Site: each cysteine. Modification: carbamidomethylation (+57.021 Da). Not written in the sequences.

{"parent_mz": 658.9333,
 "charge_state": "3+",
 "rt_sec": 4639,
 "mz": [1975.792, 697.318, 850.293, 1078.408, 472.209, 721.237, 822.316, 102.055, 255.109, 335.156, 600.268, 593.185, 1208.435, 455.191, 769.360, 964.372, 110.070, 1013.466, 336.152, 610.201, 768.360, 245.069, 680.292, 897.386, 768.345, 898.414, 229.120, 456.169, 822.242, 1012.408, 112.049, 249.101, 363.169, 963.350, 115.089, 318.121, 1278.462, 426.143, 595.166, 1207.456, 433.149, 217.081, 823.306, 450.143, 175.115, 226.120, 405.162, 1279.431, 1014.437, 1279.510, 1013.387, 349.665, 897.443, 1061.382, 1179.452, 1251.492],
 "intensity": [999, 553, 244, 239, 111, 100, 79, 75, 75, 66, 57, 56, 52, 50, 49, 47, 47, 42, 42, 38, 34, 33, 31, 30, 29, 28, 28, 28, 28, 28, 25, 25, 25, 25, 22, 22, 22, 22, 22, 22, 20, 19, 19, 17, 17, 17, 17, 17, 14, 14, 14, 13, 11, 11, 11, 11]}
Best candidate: DRCCQ[Deamidated]ELDEAPQHCR
Chance of being right: 0.75
Precursor neutral mass: 1973.778 Da
Fragment assignments:
ion	m/z
y5	697.318
b6	850.293
b8	1078.408
y3	472.209
b5	721.237
immonium E	102.055
b2-NH3	255.109
y2	335.156
y4	600.268
immonium H	110.070
y6	768.360
y5-NH3	680.292
y7	897.386
int. LD	229.120
y8	1012.408
b7	963.350
y2-NH3	318.121
b10	1278.462
b9	1207.456
int. PQ	226.120
b8-NH3	1061.382

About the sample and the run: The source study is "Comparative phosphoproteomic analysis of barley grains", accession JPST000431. Recorded for this sample: organism: Hordeum vulgare; material: seed embryo; extract: phosphopeptide enrichment (HAMMOC). Protease for the digest: trypsin. Instrument used: TripleTOF 5600.